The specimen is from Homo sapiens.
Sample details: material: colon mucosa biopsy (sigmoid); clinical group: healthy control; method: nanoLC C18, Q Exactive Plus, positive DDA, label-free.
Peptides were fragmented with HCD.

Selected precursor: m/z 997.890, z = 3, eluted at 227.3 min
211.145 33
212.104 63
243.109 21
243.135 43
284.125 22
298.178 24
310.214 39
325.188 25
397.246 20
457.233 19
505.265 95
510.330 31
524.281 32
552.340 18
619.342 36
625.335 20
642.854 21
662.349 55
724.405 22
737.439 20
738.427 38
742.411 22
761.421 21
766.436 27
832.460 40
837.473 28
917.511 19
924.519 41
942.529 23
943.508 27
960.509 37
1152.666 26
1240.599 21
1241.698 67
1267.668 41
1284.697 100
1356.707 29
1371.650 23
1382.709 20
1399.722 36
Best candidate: VTVNQSLLSPLVLEVDPNIQAVR(cit)TQEK [strong]
PTMs: citrullination on R23
Formula: C131H223N35O44
Calculated monoisotopic mass: 2990.6288 Da
Matched intensity: 70%
Cleavages seen: 10 of 26
Source protein: Keratin, type II cytoskeletal 8 (KRT8, P05787)
Position in protein: 66-92
Organism: Homo sapiens
Residues whose order the peaks leave open: V1-L7, L8-S9, P10-L11, V12-V15, P17-I19, T24-K27
Identified fragments:
211.145,internal-PL
212.104,internal-PN
243.109,internal-NQ
243.135,internal-LE
298.178,internal-LSP
310.214,internal-PLV
325.188,internal-PNI
397.246,internal-SPLV
457.233,internal-LEVD
505.265,y4
524.281,b5-H2O
552.340,internal-PLVLE
642.854,y11^2
662.349,y5
724.405,b7-H2O
742.411,b7
761.421,y6
832.460,y7
924.519,b9-H2O
942.529,b9
960.509,y8
1152.666,b11
1267.668,y11-NH3
1284.697,y11
1382.709,y12-NH3
1399.722,y12